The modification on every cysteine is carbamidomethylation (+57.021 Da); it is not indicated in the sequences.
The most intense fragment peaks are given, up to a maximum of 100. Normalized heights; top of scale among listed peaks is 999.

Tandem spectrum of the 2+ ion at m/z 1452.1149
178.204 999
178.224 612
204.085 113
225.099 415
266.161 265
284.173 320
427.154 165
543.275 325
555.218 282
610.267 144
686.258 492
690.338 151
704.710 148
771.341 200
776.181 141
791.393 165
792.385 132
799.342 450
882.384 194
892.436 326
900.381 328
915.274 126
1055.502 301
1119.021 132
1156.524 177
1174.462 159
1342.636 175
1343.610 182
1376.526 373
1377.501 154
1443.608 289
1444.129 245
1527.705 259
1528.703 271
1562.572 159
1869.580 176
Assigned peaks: b6 at 686.258, b7 at 799.342, b2 at 225.099, b12 at 1376.526, b8 at 900.381, y7 at 892.436, y4 at 543.275, y2 at 284.173, y8 at 1055.502, prec-NH3 2+ at 1443.608, b5 at 555.218, y12 13C at 1528.703, y2-H2O at 266.161, y12 at 1527.705, b8-H2O at 882.384, y10 at 1342.636, y6 at 791.393, b4 at 427.154, b10 at 1174.462, y5 at 690.338
Peptide matches:
1) SHSDQMLTCNSDGQWTYTTFCVHK (confidence 0.99)
Modifications: only the fixed ones
Molecular formula: C122H179N35O42S3
Monoisotopic mass: 2902.2109 Da
Matched intensity: 60%
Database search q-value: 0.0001
Observed mass: 2902.215 Da
Order not fixed by the main ion series: S1-H2, S3-D4, C9-N10, S11-D12, G13-Q14, W15-T16, C21-V22, H23-K24

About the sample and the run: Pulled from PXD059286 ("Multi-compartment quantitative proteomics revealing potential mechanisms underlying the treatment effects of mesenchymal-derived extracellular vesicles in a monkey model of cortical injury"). The sample was sourced from Macaca mulatta. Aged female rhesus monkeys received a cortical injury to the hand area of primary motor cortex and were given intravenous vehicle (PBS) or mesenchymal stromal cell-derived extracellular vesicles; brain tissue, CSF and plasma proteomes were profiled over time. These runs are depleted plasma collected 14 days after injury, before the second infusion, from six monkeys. The sample: material: depleted plasma; health: cortical injury of primary motor cortex; time: 14 days after injury (before second infusion). Protease used: trypsin. Instrument = Orbitrap Fusion Lumos; fragmentation = HCD.